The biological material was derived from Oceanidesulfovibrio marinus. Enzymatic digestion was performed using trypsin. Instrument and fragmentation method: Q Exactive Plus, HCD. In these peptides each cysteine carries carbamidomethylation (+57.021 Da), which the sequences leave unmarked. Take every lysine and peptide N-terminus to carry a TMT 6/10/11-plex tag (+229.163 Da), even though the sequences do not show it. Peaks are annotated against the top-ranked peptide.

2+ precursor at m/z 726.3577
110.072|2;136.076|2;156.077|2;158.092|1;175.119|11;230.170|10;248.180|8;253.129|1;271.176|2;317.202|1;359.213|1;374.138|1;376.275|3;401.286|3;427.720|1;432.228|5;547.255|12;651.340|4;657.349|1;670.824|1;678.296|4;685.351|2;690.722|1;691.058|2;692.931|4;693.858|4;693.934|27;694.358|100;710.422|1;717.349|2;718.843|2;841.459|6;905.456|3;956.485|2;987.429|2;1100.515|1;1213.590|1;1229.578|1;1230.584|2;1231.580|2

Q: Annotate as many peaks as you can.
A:
| m/z | ion |
|---|---|
| 175.119 | y1+ +R |
| 401.286 | y3+ +LL |
| 905.456 | y7+ |
| 317.202 | b1+ +S |
| 432.228 | b2+ +D |
| 547.255 | b3+ +D |
| 678.296 | b4+ +M |
| 158.092 | y1-NH3+ |
| 271.176 | y2-NH3+ |
| 710.422 | y6-CH4SO+ |
| 841.459 | y7-CH4SO+ |
| 956.485 | y8-CH4SO+ |
| 987.429 | b7-CH4SO+ |
| 1100.515 | b8-CH4SO+ |
| 1213.590 | b9-CH4SO+ |
| 694.358 | prec-CH4SO++ |
| 717.349 | prec-H2O++ |
| 230.170 | tag ion |

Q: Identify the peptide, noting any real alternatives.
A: SDDMPM[Oxidation]ELLR (prob. 98%)

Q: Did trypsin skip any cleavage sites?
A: No site was missed.